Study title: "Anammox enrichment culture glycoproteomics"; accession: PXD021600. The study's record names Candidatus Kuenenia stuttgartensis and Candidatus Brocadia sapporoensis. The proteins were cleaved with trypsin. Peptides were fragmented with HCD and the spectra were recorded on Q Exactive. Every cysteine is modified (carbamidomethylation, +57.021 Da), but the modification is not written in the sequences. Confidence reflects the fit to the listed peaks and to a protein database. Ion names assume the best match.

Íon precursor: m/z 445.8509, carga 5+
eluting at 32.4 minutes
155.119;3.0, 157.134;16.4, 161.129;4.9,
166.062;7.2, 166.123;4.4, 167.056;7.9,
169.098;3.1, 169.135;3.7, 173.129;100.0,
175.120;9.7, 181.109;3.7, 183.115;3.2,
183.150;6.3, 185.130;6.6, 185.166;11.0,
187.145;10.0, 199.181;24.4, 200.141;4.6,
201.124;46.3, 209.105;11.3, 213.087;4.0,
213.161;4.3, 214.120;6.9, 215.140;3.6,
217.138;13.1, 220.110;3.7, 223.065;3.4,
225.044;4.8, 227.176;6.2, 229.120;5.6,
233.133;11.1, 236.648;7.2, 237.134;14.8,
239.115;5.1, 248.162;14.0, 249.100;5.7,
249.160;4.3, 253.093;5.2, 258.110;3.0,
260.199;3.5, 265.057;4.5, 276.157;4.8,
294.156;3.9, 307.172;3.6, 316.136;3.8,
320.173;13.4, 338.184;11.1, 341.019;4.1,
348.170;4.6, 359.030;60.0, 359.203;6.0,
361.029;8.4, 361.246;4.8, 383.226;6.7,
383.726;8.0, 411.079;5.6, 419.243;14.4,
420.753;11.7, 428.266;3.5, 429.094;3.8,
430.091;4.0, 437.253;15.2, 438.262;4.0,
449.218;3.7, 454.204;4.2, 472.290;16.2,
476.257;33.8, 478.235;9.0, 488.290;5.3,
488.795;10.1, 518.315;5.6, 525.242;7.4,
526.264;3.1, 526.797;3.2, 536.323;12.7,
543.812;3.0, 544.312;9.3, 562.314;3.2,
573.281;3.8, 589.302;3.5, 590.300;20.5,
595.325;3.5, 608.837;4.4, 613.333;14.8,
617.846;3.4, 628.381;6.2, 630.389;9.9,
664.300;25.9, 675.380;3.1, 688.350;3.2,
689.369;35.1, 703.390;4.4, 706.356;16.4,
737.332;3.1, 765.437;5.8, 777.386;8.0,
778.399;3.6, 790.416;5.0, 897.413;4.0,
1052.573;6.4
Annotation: {"y2 +IK": 260.199, "y3 +T": 361.246, "y5 +HD": 613.333, "y5++": 307.172, "y7++ +VK": 420.753, "y9 +PD": 1052.573, "y9++": 526.797, "y10++ +A": 562.314, "b2 +VH": 237.134, "b3 +T": 338.184, "b4 +V": 437.253, "b5 +V": 536.323, "b8++ +IST": 419.243, "y5-H2O": 595.325, "b3-H2O": 320.173, "b5-H2O": 518.315}
Candidate: VHTVVISTQHAPDVKHDTIK
Reliability: 99%
Formula: C98H161N29O30
Matched intensity: 15%
Backbone bonds with an ion: 11 of 19
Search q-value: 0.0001
Measured neutral mass: 2224.218 Da